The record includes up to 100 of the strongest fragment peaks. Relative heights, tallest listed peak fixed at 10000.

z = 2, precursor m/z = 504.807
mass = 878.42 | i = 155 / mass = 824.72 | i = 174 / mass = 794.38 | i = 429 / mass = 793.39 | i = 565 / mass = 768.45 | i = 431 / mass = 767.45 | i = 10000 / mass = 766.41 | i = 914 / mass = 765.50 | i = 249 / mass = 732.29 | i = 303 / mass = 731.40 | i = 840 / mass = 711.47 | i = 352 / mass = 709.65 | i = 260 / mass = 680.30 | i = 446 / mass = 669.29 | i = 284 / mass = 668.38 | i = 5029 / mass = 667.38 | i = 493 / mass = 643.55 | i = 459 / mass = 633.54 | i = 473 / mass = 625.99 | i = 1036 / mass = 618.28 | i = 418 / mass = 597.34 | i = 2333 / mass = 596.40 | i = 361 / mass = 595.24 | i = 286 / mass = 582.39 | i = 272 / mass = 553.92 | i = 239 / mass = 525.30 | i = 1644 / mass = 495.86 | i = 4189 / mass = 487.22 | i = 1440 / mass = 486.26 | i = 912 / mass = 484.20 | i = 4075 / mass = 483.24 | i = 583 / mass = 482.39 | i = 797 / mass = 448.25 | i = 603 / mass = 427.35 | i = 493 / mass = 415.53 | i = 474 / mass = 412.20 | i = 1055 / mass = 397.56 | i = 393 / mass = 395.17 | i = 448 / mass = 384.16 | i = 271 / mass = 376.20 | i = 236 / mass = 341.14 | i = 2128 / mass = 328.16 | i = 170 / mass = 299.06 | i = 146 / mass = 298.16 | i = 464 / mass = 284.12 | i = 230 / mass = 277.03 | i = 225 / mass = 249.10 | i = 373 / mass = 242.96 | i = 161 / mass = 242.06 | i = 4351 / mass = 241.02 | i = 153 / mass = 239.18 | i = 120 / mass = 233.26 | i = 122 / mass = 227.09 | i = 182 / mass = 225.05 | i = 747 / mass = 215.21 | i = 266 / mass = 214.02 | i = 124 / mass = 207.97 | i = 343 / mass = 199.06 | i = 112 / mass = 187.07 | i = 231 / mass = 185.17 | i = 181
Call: LQVALGELR[Label:13C(6)15N(4)]
Probability correct: 99%
Mods: a heavy SILAC label on R9
Molecular formula: C38[13C]6H79N9[15N]4O13
Theoretical neutral mass: 1007.6003 Da
Intensity explained: 70%
Bond coverage: 7 of 8
Protein: E3 ubiquitin-protein ligase TRIM21 (TRIM21, P19474)
Species: Homo sapiens
Fragment assignments:
y7	767.45
y6	668.38
b2	242.06
parent-H2O++	495.86
y4	484.20
y5	597.34
b3	341.14
b5	525.30
b4	412.20
b2-NH3	225.05
y8++	448.25
y3	427.35
y2	298.16
b4-NH3	395.17
y7 M+1	768.45
b7	711.47
y6 M+1	669.29
b6	582.39

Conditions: Sample source (organism): Homo sapiens. Experimental condition: strain: HEK293 Flp-In T-REx; material: GFP-Trap immunoprecipitate from whole-cell extract; treatment: doxycycline induction of GFP-tagged bait; time: 3 h induction; extract: SDS-PAGE gel slices, in-gel trypsin digest; mixed silac conditions: parental control cells (light), GFP-NHP2 (medium), GFP-GAR1 (heavy). The proteins were cleaved with trypsin. The measurements were made on LTQ Orbitrap Elite. Fragment masses are of low resolution, good to about 0.5 m/z.